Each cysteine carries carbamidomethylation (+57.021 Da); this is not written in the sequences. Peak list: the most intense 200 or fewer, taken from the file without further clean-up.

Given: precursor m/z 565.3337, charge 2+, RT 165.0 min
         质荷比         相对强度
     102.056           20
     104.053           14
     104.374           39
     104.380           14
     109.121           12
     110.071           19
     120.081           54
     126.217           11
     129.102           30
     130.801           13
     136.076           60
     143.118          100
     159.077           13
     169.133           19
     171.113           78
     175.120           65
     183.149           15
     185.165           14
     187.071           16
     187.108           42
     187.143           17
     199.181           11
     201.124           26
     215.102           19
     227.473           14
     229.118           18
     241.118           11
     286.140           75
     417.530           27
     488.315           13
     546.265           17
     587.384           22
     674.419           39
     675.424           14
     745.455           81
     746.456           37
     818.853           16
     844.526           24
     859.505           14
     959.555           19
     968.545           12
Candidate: GLDVASVTVLR
Reliability: 0.99
Chemical formula: C49H88N14O16
Calculated monoisotopic mass: 1128.6503 Da
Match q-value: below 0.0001
Organism: Bordetella bronchiseptica
Observed mass: 1128.653 Da
Order not fixed by the main ion series: G1-L2, T8-L10
Peak identities: a2 143.118; internal AS 159.077; b2 171.113; y1 175.120; internal SV 187.108; internal VT 201.124; internal DV 215.102; internal LD 229.118; b3 286.140; y4 488.315; y5 587.384; y6 674.419; y6 isotope 675.424; y7 745.455; y7 isotope 746.456; y8 844.526; y9 959.555

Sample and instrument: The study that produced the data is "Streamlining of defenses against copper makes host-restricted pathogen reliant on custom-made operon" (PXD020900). Organism: Bordetella bronchiseptica. The study examines how Bordetella species cope with copper excess. Bacteria grown in Stainer-Scholte medium with or without 2 mM CuSO4 were analysed by shotgun proteomics of soluble and insoluble fractions to find copper-induced proteins. Experimental condition: material: cells; medium: Stainer-Scholte medium. Digest: trypsin. Instrument used: Q Exactive.